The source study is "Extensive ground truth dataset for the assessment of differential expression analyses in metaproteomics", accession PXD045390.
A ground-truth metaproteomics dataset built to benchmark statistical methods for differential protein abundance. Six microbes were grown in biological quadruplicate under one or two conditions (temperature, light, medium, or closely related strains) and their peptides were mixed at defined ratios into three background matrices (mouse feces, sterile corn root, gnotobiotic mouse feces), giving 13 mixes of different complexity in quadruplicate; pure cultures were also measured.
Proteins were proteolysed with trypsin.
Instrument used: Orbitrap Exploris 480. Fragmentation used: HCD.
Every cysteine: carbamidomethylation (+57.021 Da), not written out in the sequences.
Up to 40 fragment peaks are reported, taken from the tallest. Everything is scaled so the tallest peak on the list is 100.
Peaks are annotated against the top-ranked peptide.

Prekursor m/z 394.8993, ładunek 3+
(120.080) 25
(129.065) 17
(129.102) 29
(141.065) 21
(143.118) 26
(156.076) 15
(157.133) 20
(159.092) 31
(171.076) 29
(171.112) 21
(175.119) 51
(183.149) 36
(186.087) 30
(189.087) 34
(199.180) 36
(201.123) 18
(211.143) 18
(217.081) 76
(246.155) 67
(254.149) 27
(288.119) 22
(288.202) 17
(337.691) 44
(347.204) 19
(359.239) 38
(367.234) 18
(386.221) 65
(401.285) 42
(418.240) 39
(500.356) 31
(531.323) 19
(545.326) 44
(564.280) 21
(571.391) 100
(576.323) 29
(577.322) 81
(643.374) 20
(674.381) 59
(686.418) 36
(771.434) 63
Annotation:
* 129.102 = y1-H2O
* 186.087 = b2
* 337.691 = y5++
* 386.221 = y6++
* 674.381 = y5
* 771.434 = y6
Best hit: ANLLPEEIRK
Estimated probability: 0.85
Other possibilities: ANILPEEIRK (0.05)
Modified residues: none
Theoretical neutral mass: 1181.6768 Da
Mass error: -0.6 ppm
Share of listed intensity explained: 20%
Backbone bonds with an ion: 3 of 9
Precursor neutral mass: 1181.676 Da
Stretches of unproven order: A1-N2, E6-K10